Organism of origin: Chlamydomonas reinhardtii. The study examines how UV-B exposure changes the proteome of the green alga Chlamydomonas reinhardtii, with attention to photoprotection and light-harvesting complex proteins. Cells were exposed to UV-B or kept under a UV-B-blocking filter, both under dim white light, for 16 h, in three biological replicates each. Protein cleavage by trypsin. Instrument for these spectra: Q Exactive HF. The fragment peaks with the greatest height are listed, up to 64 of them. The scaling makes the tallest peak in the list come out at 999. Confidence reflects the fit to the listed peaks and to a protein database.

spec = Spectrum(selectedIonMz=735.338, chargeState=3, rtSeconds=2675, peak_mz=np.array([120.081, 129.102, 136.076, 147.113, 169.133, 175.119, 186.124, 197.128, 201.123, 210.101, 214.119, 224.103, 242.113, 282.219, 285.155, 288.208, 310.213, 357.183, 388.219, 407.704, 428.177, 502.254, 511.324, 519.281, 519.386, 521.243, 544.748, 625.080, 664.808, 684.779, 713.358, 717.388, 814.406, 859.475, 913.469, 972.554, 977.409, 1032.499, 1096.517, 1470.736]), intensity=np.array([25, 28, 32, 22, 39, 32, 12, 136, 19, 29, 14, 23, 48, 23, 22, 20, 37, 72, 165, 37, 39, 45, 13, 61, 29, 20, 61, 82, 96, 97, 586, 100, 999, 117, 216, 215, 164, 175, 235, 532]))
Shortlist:
- GTTAYC[Carbamidomethyl]FETM[Oxidation]LVTPNNPGSK: 90%
Calculated mass: 2202.9926 Da
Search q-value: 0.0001
Neutral mass: 2202.992 Da
Explained peaks:
imm F	120.081
y1-H2O	129.102
imm Y	136.076
y1	147.113
int(VT)	201.123
b3-H2O	242.113
y7 2+	357.183
y4	388.219
y8 2+	407.704
y7	713.358
y8	814.406
y9	913.469